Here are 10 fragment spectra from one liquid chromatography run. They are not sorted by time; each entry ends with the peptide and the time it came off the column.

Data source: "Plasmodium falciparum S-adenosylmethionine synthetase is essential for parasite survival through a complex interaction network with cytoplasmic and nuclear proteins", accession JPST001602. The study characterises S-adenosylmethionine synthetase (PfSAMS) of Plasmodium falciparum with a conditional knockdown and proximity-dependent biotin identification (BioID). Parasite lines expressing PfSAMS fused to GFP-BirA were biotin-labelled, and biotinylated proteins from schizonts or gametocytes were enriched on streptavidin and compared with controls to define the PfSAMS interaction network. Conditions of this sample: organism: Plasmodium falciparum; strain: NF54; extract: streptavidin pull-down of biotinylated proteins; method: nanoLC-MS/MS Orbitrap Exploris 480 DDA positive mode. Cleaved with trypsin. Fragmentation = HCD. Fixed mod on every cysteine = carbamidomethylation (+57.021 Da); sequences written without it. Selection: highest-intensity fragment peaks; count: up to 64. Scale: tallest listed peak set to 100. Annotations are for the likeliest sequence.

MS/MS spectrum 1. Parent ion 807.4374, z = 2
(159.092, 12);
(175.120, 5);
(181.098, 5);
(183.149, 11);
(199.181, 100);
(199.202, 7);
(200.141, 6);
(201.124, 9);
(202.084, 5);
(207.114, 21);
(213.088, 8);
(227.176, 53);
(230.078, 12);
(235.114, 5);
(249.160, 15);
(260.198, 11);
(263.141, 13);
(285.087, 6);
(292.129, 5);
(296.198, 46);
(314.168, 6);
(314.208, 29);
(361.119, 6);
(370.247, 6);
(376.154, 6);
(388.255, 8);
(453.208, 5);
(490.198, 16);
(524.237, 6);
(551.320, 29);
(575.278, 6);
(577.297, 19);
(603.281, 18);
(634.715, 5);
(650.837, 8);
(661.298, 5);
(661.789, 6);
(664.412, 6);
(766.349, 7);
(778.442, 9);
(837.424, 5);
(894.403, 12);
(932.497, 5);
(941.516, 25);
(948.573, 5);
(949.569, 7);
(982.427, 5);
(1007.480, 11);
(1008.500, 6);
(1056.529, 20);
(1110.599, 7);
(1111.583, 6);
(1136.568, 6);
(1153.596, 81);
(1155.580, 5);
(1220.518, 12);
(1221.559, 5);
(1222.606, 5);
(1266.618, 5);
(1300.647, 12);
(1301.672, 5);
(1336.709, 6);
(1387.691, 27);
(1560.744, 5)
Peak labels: 260.198 (y2 +IK) | 388.255 (y3 +Q) | 551.320 (y4 +Y) | 664.412 (y5 +I) | 778.442 (y6 +N) | 941.516 (y7 +Y) | 1056.529 (y8 +D) | 1153.596 (y9 +P) | 577.297 (y9++) | 1300.647 (y10 +F) | 650.837 (y10++) | 1387.691 (y11 +S) | 227.176 (b2 +LI) | 314.208 (b3 +S) | 370.247 (y3-H2O) | 1136.568 (y9-NH3) | 296.198 (b3-H2O) | 199.181 (a2) | 201.124 (int(IS)) | 213.088 (int(PD)) | 292.129 (int(YQ)) | 490.198 (int(PDYN)) | 603.281 (int(PDYNI))
Best candidate: LISFPDYNIYQIK [confident]
Eluted at 37.7 min

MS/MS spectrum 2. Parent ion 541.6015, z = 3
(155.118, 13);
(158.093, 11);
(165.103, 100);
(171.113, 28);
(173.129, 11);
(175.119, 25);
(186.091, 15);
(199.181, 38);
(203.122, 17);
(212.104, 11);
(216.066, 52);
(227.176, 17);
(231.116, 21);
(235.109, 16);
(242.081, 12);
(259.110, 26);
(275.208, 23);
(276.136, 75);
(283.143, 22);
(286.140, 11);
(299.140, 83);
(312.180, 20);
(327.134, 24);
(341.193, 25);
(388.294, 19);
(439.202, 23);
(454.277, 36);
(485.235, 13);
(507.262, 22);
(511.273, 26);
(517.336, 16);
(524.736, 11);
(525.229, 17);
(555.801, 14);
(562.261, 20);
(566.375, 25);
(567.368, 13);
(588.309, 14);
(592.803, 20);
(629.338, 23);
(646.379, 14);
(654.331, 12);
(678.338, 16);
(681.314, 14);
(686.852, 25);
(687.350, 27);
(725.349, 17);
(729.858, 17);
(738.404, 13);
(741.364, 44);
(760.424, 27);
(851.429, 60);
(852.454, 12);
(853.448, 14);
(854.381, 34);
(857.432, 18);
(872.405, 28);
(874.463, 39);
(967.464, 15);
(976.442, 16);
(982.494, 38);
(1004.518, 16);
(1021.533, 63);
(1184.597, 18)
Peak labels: 275.208 (y2 +KK) | 388.294 (y3 +I) | 517.336 (y4 +E) | 646.379 (y5 +E) | 760.424 (y6 +N) | 874.463 (y7 +N) | 1021.533 (y8 +F) | 511.273 (y8++) | 1184.597 (y9 +Y) | 592.803 (y9++) | 276.136 (b2 +FQ) | 439.202 (b3 +Y) | 857.432 (y7-NH3) | 1004.518 (y8-NH3) | 729.858 (y11-NH3++) | 259.110 (b2-NH3)
Best candidate: FQYYFNNEEIKK [confident]
Eluted at 25.4 min

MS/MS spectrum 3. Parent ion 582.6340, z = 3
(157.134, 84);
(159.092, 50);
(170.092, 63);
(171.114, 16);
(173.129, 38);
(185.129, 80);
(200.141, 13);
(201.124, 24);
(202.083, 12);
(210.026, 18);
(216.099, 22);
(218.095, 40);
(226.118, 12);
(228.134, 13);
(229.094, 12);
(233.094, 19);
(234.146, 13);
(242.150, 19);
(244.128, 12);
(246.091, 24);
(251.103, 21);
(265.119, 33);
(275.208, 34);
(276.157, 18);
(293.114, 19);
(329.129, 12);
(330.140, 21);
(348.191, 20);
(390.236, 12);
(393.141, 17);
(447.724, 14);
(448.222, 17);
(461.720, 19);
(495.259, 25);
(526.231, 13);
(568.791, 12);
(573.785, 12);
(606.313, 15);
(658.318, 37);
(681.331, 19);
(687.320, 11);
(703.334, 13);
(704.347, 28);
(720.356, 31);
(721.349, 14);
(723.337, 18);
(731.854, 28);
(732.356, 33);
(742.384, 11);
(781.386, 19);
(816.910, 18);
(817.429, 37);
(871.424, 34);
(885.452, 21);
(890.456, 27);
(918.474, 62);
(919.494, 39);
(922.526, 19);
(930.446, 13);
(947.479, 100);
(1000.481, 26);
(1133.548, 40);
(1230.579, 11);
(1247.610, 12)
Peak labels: 275.208 (y2 +KK) | 390.236 (y3 +D) | 606.313 (y5 +SE) | 720.356 (y6 +N) | 890.456 (y8 +GI) | 947.479 (y9 +G) | 1133.548 (y10 +W) | 1247.610 (y11 +N) | 681.331 (y12++ +N) | 731.854 (y13++ +T) | 781.386 (y14++ +V) | 816.910 (y15++ +A) | 185.129 (b2 +LA) | 703.334 (y6-NH3) | 930.446 (y9-NH3) | 1230.579 (y11-NH3) | 723.337 (y13-NH3++) | 157.134 (a2) | 228.134 (int(GGI)) | 330.140 (int(TNN)) | 159.092 (imm. W) | 732.356 (y13++ isotope)
Best candidate: LAVTNNWGGINSEDKK [confident]
Eluted at 24.1 min

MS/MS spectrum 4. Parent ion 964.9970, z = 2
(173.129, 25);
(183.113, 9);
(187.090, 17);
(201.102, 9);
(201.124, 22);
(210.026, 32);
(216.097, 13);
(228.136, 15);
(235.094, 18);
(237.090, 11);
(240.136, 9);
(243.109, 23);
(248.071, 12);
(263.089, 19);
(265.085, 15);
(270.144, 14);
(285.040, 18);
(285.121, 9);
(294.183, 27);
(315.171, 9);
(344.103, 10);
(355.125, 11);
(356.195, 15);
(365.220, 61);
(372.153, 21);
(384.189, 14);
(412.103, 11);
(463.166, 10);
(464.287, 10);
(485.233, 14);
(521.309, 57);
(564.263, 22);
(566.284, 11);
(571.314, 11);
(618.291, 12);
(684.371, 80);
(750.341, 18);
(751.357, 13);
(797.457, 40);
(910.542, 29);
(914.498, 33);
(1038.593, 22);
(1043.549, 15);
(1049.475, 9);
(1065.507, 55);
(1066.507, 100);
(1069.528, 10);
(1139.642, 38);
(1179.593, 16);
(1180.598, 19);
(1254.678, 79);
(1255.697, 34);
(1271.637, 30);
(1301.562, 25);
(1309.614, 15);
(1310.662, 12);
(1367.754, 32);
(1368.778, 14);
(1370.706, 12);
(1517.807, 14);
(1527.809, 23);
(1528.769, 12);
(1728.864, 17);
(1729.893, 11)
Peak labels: 294.183 (y2 +FK) | 365.220 (y3 +A) | 464.287 (y4 +V) | 521.309 (y5 +G) | 684.371 (y6 +Y) | 797.457 (y7 +I) | 910.542 (y8 +L) | 1038.593 (y9 +Q) | 1139.642 (y10 +T) | 1254.678 (y11 +D) | 1367.754 (y12 +L) | 1527.809 (y13 +C) | 1728.864 (y16 +GGS) | 201.124 (b2 +VT) | 315.171 (b4 +GG) | 183.113 (b2-H2O) | 240.136 (b3-H2O) | 384.189 (b5-H2O) | 173.129 (a2) | 216.097 (int(TGG)) | 228.136 (int(GVA)) | 248.071 (int(SC))
Best candidate: VTGGSCLDTQLIYGVAFK [confident]
Eluted at 37.1 min

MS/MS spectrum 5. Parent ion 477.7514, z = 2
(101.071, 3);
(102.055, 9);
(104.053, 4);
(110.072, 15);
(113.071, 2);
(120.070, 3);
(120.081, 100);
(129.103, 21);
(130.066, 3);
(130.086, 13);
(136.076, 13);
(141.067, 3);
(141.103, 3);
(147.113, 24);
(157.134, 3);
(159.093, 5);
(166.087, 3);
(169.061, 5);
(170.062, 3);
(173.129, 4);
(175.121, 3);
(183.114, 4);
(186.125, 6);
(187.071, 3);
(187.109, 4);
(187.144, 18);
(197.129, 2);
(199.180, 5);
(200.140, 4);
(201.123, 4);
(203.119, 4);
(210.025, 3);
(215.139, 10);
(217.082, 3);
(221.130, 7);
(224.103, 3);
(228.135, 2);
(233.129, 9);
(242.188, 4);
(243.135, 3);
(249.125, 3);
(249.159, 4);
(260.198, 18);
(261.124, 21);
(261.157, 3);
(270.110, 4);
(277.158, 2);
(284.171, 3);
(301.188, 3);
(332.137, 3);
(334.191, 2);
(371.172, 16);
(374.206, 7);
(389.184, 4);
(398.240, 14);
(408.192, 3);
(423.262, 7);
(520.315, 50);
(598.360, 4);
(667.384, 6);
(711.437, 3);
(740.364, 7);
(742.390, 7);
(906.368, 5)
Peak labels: 147.113 (y1 +K) | 260.198 (y2 +I) | 423.262 (y3 +Y) | 520.315 (y4 +P) | 667.384 (y5 +F) | 187.071 (b2 +EG) | 129.103 (y1-H2O) | 130.086 (y1-NH3) | 242.188 (y2-H2O) | 169.061 (b2-H2O) | 270.110 (b3-H2O) | 102.055 (a1) | 221.130 (int(TF-CO)) | 233.129 (int(PY-CO)) | 249.125 (int(TF)) | 249.159 (int(YI-CO)) | 261.124 (int(PY)) | 277.158 (int(YI)) | 374.206 (int(PYI)) | 408.192 (int(FPY)) | 120.081 (imm. F) | 136.076 (imm. Y)
Best candidate: EGTFPYIK [confident]
Eluted at 27.3 min

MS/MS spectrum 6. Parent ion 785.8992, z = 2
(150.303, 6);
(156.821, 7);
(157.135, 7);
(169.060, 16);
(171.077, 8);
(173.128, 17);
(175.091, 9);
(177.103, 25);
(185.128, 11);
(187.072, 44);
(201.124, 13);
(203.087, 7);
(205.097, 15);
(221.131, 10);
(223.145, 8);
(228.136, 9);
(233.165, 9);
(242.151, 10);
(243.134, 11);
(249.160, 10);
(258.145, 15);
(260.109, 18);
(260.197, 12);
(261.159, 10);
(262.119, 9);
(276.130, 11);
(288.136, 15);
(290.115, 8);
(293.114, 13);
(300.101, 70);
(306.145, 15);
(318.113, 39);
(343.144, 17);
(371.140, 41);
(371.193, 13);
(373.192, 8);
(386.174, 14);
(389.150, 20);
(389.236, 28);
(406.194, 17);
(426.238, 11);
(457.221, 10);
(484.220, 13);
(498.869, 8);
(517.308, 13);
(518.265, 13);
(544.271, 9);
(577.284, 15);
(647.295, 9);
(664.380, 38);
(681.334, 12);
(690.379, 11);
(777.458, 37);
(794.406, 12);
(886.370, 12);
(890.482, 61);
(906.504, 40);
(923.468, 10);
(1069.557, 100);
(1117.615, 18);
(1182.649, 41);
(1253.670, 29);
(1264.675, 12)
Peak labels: 389.236 (y3 +LEK) | 517.308 (y4 +Q) | 777.458 (y6 +LF) | 906.504 (y7 +E) | 1069.557 (y8 +Y) | 1182.649 (y9 +L) | 1253.670 (y10 +A) | 187.072 (b2 +EG) | 318.113 (b3 +M) | 389.150 (b4 +A) | 258.145 (y2-H2O) | 169.060 (b2-H2O) | 300.101 (b3-H2O) | 371.140 (b4-H2O) | 484.220 (b5-H2O) | 647.295 (b6-H2O) | 290.115 (a3) | 157.135 (int(AL-CO)) | 175.091 (int(MA-CO)) | 185.128 (int(AL)) | 203.087 (int(MA)) | 233.165 (int(LF-CO)) | 242.151 (int(QL)) | 243.134 (int(EL)) | 260.109 (int(GMA)) | 261.159 (int(LF)) | 293.114 (int(YE)) | 371.193 (int(QLE)) | 373.192 (int(GMAL)) | 518.265 (int(ELFQ))
Best candidate: EGMALYELFQLEK [confident]
Probable co-eluting peptide: GFTFNISLLSDDIK/2 at m/z 785.42, with 205.097 (b2) | 260.197 (y2) | 306.145 (b3) | 577.284 (y5) | 890.482 (y8) | 1117.615 (y10)
Eluted at 42.8 min

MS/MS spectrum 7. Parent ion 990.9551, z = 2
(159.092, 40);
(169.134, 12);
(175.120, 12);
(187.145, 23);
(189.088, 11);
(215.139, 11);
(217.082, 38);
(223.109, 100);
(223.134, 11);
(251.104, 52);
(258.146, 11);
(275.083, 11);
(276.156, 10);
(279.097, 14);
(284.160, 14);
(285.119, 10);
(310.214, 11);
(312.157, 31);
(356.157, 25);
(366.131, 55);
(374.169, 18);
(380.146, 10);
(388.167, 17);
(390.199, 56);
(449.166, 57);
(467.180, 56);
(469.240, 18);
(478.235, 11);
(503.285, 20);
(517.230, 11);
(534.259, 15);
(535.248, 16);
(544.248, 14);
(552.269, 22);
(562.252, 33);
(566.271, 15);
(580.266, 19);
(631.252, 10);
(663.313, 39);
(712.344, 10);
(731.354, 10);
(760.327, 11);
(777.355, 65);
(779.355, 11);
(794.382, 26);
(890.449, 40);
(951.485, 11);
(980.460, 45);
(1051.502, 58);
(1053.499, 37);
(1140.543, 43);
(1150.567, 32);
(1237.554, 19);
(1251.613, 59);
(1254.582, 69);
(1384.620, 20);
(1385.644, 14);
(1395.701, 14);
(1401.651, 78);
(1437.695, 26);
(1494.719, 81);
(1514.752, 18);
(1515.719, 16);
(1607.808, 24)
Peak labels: 276.156 (y2 +EK) | 390.199 (y3 +N) | 503.285 (y4 +I) | 663.313 (y5 +C) | 777.355 (y6 +N) | 890.449 (y7 +I) | 1053.499 (y8 +Y) | 1140.543 (y9 +S) | 1254.582 (y10 +N) | 1401.651 (y11 +F) | 1514.752 (y12 +L) | 251.104 (b2 +SY) | 366.131 (b3 +D) | 467.180 (b4 +T) | 580.266 (b5 +L) | 258.146 (y2-H2O) | 760.327 (y6-NH3) | 1237.554 (y10-NH3) | 1384.620 (y11-NH3) | 449.166 (b4-H2O) | 562.252 (b5-H2O) | 223.109 (a2) | 552.269 (a5) | 187.145 (int(TL-CO)) | 189.088 (int(DT-CO)) | 215.139 (int(TL)) | 217.082 (int(DT)) | 275.083 (int(NC)) | 279.097 (int(YD)) | 380.146 (int(YDT)) | 388.167 (int(INC)) | 478.235 (int(NSYI))
Best candidate: SYDTLFNSYINCINEK [confident]
Eluted at 35.6 min

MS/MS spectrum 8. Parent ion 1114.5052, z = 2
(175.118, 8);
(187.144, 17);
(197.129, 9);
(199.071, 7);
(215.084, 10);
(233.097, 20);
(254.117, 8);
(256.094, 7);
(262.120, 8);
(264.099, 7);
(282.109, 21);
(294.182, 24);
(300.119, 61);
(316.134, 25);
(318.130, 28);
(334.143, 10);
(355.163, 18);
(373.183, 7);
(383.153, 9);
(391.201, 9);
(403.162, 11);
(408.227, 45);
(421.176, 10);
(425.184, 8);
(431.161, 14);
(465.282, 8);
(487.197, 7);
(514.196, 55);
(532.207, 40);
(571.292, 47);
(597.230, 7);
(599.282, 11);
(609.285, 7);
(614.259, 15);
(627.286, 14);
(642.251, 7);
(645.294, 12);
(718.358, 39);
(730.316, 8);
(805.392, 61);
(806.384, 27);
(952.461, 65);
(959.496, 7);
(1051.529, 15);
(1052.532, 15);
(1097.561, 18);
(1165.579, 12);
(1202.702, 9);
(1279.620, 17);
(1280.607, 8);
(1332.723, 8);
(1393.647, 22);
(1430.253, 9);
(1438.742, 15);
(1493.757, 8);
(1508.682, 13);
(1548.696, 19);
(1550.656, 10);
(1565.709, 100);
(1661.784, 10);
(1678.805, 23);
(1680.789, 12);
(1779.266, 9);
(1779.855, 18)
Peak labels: 294.182 (y2 +FK) | 408.227 (y3 +N) | 571.292 (y4 +Y) | 718.358 (y5 +F) | 805.392 (y6 +S) | 952.461 (y7 +F) | 1051.529 (y8 +V) | 1165.579 (y9 +N) | 1279.620 (y10 +N) | 1393.647 (y11 +N) | 1508.682 (y12 +D) | 1565.709 (y13 +G) | 1678.805 (y14 +I) | 1779.855 (y15 +T) | 318.130 (b3 +EST) | 391.201 (y3-NH3) | 1548.696 (y13-NH3) | 1661.784 (y14-NH3) | 199.071 (b2-H2O) | 300.119 (b3-H2O) | 431.161 (b4-H2O) | 532.207 (b5-H2O) | 645.294 (b6-H2O) | 215.084 (int(TM-H2O)) | 233.097 (int(TM)) | 262.120 (int(NF)) | 316.134 (int(TMT-H2O)) | 334.143 (int(TMT)) | 421.176 (int(STMT)) | 425.184 (int(FYN)) | 1052.532 (y8 isotope)
Best candidate: ESTMTIGDNNNVFSFYNFK [confident]
Eluted at 38.3 min

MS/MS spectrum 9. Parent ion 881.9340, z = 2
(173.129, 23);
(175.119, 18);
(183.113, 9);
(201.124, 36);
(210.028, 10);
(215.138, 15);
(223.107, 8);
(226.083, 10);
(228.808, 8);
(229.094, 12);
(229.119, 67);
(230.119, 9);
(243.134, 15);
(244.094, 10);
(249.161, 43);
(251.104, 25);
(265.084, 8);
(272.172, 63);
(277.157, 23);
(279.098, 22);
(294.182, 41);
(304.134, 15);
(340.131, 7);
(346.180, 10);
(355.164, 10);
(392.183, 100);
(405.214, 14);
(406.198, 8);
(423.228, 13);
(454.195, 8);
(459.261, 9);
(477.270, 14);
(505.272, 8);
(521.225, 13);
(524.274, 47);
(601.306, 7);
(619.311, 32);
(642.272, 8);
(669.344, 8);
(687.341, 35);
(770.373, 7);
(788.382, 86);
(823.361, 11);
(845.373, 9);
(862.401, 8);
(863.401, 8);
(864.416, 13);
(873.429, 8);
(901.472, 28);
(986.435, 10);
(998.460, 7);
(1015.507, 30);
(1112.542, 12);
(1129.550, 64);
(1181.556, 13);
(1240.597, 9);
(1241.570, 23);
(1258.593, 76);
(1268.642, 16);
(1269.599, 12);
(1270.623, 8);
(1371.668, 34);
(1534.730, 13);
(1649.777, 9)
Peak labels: 294.182 (y2 +FK) | 423.228 (y3 +E) | 524.274 (y4 +T) | 687.341 (y5 +Y) | 788.382 (y6 +T) | 901.472 (y7 +I) | 1015.507 (y8 +N) | 1129.550 (y9 +N) | 1258.593 (y10 +E) | 1371.668 (y11 +L) | 1534.730 (y12 +Y) | 1649.777 (y13 +D) | 229.119 (b2 +ID) | 392.183 (b3 +Y) | 505.272 (b4 +L) | 862.401 (b7 +ENN) | 277.157 (y2-NH3) | 405.214 (y3-H2O) | 406.198 (y3-NH3) | 770.373 (y6-H2O) | 1112.542 (y9-NH3) | 1240.597 (y10-H2O) | 1241.570 (y10-NH3) | 845.373 (b7-NH3) | 201.124 (a2) | 477.270 (a4) | 873.429 (p-NH3++) | 215.138 (int(IT)) | 226.083 (int(EN-H2O)) | 229.094 (int(NN)) | 243.134 (int(LE)) | 244.094 (int(EN)) | 251.104 (int(DY-CO)) | 279.098 (int(DY)) | 521.225 (int(DYLE)) | 230.119 (b2 isotope) | 863.401 (b7 isotope)
Best candidate: IDYLENNITYTEFK [confident]
Eluted at 32.5 min

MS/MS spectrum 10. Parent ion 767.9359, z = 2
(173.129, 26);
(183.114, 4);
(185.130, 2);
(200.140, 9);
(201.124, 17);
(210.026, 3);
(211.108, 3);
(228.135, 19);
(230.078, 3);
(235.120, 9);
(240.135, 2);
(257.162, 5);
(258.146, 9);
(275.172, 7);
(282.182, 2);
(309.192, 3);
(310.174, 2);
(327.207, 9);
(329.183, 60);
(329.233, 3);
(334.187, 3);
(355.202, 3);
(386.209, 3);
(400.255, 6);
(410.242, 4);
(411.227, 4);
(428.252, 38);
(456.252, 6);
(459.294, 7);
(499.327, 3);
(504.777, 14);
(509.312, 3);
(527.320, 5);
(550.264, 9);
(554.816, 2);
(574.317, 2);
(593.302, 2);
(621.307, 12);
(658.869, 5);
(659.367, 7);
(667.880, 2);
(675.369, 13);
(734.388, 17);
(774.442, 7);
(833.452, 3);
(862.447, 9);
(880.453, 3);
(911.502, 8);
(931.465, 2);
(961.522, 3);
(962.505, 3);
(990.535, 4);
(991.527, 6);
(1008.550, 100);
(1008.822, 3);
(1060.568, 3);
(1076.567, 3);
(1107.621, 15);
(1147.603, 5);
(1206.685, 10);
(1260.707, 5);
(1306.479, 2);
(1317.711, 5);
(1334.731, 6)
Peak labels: 275.172 (y2 +QK) | 459.294 (y4 +AI) | 574.317 (y5 +D) | 675.369 (y6 +T) | 774.442 (y7 +V) | 911.502 (y8 +H) | 456.252 (y8++) | 1008.550 (y9 +P) | 504.777 (y9++) | 1107.621 (y10 +V) | 1206.685 (y11 +V) | 1334.731 (y12 +Q) | 667.880 (y12++) | 201.124 (b2 +TV) | 329.183 (b3 +Q) | 428.252 (b4 +V) | 527.320 (b5 +V) | 1076.567 (b10) | 1147.603 (b11 +A) | 1260.707 (b12 +I) | 257.162 (y2-H2O) | 258.146 (y2-NH3) | 990.535 (y9-H2O) | 991.527 (y9-NH3) | 1317.711 (y12-NH3) | 658.869 (y12-H2O++) | 659.367 (y12-NH3++) | 183.114 (b2-H2O) | 410.242 (b4-H2O) | 411.227 (b4-NH3) | 509.312 (b5-H2O) | 173.129 (a2) | 400.255 (a4) | 499.327 (a5) | 185.130 (int(AI)) | 200.140 (int(VQ-CO)) | 228.135 (int(VQ)) | 235.120 (int(PH)) | 334.187 (int(VPH)) | 550.264 (int(PHVTD))
Best candidate: TVQVVPHVTDAIQK [confident]
Eluted at 25.2 min